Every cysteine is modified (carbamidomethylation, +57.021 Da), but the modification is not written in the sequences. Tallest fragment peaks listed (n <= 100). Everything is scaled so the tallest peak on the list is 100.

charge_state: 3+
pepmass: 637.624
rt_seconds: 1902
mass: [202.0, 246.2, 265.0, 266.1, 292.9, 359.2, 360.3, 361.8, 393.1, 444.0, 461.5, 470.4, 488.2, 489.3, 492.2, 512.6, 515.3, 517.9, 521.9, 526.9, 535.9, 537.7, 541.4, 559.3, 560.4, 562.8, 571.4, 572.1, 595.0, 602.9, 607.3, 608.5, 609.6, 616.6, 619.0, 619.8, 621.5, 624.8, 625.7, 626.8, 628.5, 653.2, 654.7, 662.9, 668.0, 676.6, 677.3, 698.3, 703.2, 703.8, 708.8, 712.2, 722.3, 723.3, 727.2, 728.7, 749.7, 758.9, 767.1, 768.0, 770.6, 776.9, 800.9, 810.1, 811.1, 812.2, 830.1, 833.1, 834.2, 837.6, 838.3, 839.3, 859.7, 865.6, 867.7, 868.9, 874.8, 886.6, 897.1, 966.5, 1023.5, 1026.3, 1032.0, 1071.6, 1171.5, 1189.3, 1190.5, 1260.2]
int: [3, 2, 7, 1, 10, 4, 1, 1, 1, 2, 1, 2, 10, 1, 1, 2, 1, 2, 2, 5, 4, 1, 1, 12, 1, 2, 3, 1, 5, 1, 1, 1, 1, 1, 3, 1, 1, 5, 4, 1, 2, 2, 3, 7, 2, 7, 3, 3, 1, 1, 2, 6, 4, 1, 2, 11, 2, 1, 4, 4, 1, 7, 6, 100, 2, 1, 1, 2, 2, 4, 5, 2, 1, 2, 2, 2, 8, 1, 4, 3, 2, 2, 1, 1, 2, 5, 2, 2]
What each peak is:
* 265.0 = a2
* 292.9 = b2
* 359.2 = y3
* 360.3 = y3 M+1
* 488.2 = y4
* 489.3 = y4 M+1
* 559.3 = y5
* 560.4 = y5 M+1
* 654.7 = y11++
* 676.6 = b10++
* 712.2 = b11++
* 722.3 = y6
* 723.3 = y6 M+1
* 728.7 = y12++
* 776.9 = b12++
* 810.1 = y13++
* 966.5 = y8
* 1189.3 = b9
* 1190.5 = b9 M+1
Suggested sequence: YEYFRADEDYAEIAR, probability 99%
Modifications: none
Calculated monoisotopic mass: 1909.8483 Da
Explained intensity: 55%
Cleavages seen: 8 of 14
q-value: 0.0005
Protein's organism: Trichococcus patagoniensis

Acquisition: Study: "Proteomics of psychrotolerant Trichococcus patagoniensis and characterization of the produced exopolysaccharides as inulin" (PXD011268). organism=Trichococcus patagoniensis. Experimental condition: strain: DSM 18806T; material: cells; treatment: growth at 30 °C; extract: French press lysate, in-gel tryptic digest; fraction: gel slice a. Digested with trypsin. Recorded with CID fragmentation (instrument: LTQ Orbitrap). MS2 resolution: low (0.5 m/z tolerance).